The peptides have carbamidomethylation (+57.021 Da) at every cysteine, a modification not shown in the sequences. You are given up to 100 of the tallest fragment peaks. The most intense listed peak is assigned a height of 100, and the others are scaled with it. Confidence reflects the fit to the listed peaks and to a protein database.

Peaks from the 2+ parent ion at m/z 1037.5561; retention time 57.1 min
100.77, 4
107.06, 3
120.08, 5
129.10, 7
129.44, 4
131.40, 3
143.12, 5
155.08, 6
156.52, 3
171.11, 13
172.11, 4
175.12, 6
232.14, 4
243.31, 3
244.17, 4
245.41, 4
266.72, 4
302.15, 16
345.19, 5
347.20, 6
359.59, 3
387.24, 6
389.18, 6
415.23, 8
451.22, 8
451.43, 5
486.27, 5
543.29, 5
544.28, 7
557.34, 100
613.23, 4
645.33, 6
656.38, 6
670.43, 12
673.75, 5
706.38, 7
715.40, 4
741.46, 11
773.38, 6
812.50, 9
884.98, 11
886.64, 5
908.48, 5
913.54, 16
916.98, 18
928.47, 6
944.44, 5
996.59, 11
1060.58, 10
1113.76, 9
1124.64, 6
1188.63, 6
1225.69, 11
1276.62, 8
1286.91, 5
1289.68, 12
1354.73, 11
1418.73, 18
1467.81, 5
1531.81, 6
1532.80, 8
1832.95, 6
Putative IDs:
#1 AVAPGFIETQM[+15.9949]TAAIPLATR, 99%
Modified residues: oxidation on M11
Error: +2.3 ppm
Bond coverage: 14 of 19
From protein: 3-oxoacyl-[acyl-carrier-protein] reductase [NADH] (fabG4, I6Y778)
Position in protein: 387-406
Species: Mycobacterium tuberculosis
Observed mass: 2073.098 Da
Order taken from the database: A1-V2, P4-F6, P16-L17, A18-T19
Labelled peaks: 120.08 (immonium F), 143.12 (a2), 155.08 (int PG), 171.11 (b2), 175.12 (y1), 302.15 (int PGF), 347.20 (y3), 415.23 (int PGFI), 543.29 (b6), 544.28 (int PGFIE), 557.34 (y5), 645.33 (int PGFIET), 656.38 (b7), 670.43 (y6), 741.46 (y7), 812.50 (y8), 884.98 (y17-CH4SO++), 913.54 (y9), 916.98 (y17++), 996.59 (y10-CH4SO), 1060.58 (y10), 1124.64 (y11-CH4SO), 1188.63 (y11), 1225.69 (y12-CH4SO), 1289.68 (y12), 1354.73 (y13-CH4SO), 1418.73 (y13), 1467.81 (y14-CH4SO), 1531.81 (y14), 1832.95 (y17)

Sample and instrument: Organisms in this study: Homo sapiens and Mycobacterium tuberculosis H37Rv. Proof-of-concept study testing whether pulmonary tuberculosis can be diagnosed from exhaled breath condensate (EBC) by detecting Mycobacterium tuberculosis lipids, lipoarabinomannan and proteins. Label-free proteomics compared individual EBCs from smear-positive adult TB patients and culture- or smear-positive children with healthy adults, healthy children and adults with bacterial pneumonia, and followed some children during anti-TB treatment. Sample details: material: exhaled breath condensate; extract: total protein, trypsin digest. Cleavage enzyme: trypsin. Measured on Q Exactive HF-X.